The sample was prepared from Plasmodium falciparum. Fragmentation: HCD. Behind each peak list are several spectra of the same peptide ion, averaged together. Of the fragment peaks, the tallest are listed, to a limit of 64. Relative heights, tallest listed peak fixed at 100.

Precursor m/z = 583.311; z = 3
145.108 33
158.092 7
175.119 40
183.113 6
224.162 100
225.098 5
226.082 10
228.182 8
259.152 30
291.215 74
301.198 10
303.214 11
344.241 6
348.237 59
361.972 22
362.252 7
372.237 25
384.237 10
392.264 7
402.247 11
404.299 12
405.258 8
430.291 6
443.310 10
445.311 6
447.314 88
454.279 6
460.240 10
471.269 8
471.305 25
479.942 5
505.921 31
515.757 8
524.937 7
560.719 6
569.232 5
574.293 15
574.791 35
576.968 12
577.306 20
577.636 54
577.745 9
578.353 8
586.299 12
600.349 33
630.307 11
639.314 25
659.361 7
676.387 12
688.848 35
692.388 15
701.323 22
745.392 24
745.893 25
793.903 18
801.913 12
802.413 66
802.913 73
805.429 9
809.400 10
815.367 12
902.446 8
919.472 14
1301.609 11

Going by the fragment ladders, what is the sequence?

The 3+ precursor at m/z 583.311 corresponds to a neutral mass of 1746.911 Da.

y series | from C-terminus | start H2O + H+ (19.018):
y1 175.119: +156.101 = R
y2 447.314: +272.195 = K(+144.10)
y4 676.387: +229.073 = a gap that fits D + N (order open)
y5 805.429: +129.042 = E
y6 919.472: +114.043 = N
Subtracting the last y ion from MH+: 828.45 = a gap that this step does not resolve

b series, reading in from the N-terminus, initial value a proton (1.007):
b1 259.152: +258.145 = N with the terminal +144.10
b2 372.237: +113.085 = L/I
b3 471.305: +99.068 = V
b4 600.349: +129.044 = E
b ion 1301.609: +701.260 = a gap that this step does not resolve
What remains between the final b ion and the whole peptide (MH+, less water)? 428.30 = a gap that fits K(+144.10) + R (order open)

From b 600.349, y 919.472 and the neutral mass: 229.10 = a gap that fits Q + T (order open)

The steps fix [iTRAQ4plex]-NLVE[229.10]NE[229.073]K[iTRAQ4plex]R, where a mass stands for residues that they leave open. L stands for leucine or isoleucine, which have the same mass.

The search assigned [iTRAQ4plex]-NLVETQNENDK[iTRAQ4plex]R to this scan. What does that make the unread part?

229.10 Da is TQ, whose residues add up to 229.106.
229.073 Da is ND, whose residues add up to 229.070.
Peptide mass: 1746.910 Da (calculated).

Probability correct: 0.99
Marked peaks: 224.162: y2++, 447.314: y2+, 577.636: parent-NH3+++, 175.119: y1+, 688.848: y10++, 574.791: y8++, 145.108: whole tag, 600.349: b4+, 259.152: b1+, 745.893: y11++ iso1, 372.237: b2+, 639.314: y9++, 471.305: b3+, 745.392: y11++, 577.306: parent-H2O+++, 919.472: y6+, 676.387: y4+, 1301.609: b10+, 630.307: y9-H2O++, 443.310: a3+, 460.240: y6++, 805.429: y5+, 515.757: y7-NH3++, 902.446: y6-NH3+, 158.092: y1-NH3+, 659.361: y4-NH3+, 344.241: a2+, 454.279: b3-NH3+, 430.291: y2-NH3+